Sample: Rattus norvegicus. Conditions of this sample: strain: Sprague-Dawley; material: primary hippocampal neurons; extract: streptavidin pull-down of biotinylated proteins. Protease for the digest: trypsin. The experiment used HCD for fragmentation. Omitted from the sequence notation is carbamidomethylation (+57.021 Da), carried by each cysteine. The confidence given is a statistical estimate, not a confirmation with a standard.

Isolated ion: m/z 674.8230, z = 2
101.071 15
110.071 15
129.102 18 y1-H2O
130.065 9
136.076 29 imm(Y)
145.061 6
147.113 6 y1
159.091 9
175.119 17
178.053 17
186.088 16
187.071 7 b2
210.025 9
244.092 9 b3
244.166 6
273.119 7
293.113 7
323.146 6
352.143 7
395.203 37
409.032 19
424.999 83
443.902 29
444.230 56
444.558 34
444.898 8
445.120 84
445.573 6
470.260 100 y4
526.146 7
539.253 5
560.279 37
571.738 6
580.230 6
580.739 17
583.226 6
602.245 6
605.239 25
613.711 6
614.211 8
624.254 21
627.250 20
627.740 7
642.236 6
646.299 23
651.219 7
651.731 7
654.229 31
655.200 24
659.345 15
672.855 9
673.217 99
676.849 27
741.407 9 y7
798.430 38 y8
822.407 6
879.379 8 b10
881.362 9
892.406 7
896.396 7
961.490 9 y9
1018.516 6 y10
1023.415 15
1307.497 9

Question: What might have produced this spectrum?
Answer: ADGSGYGSALPPEK (prob. 0.99)